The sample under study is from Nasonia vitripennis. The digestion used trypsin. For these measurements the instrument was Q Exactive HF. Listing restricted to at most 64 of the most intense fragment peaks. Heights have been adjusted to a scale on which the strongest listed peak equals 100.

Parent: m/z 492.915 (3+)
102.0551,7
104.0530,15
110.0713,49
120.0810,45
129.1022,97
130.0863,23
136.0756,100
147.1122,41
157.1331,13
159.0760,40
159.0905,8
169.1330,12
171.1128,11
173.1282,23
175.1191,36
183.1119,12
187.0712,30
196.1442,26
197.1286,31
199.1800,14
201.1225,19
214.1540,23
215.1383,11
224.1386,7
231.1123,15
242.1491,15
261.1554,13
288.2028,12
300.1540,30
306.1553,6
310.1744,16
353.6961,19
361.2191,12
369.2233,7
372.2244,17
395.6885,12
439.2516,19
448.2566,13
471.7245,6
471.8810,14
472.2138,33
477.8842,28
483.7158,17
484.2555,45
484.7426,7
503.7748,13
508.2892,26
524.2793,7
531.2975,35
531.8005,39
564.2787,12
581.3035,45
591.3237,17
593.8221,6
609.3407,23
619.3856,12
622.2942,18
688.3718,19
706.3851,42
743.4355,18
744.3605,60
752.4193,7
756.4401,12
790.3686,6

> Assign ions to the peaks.
| m/z | ion |
|---|---|
| 175.1191 | y_1 +R |
| 361.2191 | y_3 +SV |
| 508.2892 | y_4 +F |
| 609.3407 | y_5 +T |
| 706.3851 | y_6 +P |
| 353.6961 | y_6²⁺ |
| 242.1491 | b_2 +IQ |
| 591.3237 | y_5-H2O |
| 688.3718 | y_6-H2O |
| 224.1386 | b_2-H2O |
| 622.2942 | b_6-H2O |
| 214.1540 | a_2 |
| 104.0530 | imm(M) |
| 110.0713 | imm(H) |
| 120.0810 | imm(F) |

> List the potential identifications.
IQHSSSMPTFSVR
How sure: very strong